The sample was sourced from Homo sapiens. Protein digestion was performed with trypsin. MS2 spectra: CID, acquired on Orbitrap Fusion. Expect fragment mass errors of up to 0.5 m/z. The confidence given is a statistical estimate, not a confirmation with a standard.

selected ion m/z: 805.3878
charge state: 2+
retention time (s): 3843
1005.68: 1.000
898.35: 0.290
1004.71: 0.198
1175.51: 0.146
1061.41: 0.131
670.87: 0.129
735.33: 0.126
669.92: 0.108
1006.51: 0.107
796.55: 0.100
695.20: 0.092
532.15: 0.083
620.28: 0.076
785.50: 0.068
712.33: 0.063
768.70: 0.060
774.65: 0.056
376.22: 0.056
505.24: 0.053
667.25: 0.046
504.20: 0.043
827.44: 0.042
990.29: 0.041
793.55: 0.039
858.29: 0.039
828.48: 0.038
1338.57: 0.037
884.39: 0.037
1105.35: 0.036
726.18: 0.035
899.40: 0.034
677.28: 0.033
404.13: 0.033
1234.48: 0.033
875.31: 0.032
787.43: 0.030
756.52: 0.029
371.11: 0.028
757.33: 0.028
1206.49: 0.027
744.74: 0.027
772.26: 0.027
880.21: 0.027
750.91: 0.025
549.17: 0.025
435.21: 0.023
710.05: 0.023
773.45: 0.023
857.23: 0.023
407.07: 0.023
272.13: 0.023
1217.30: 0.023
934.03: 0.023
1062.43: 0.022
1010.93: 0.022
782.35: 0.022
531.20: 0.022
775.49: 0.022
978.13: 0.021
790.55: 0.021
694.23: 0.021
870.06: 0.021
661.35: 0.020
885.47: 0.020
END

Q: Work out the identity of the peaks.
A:
* 376.22 = y1+ +K(+229.16)
* 505.24 = y2+ +E
* 620.28 = y3+ +D
* 735.33 = y4+ +D
* 898.35 = y5+ +Y
* 1061.41 = y6+ +Y
* 1175.51 = y7+ +N
* 1338.57 = y8+ +Y
* 669.92 = y8++
* 272.13 = b3+ +TGL
* 435.21 = b4+ +Y
* 549.17 = b5+ +N
* 712.33 = b6+ +Y
* 875.31 = b7+ +Y
* 990.29 = b8+ +D
* 1105.35 = b9+ +D
* 1234.48 = b10+ +E
* 532.15 = b5-NH3+
* 694.23 = b6-H2O+
* 695.20 = b6-NH3+
* 857.23 = b7-H2O+
* 858.29 = b7-NH3+
* 407.07 = a4+
* 1206.49 = a10+
* 796.55 = prec-H2O++
* 899.40 = y5+ isotope
* 1062.43 = y6+ isotope

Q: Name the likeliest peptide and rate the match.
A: TGLYNYYDDEK(+229.16), 90%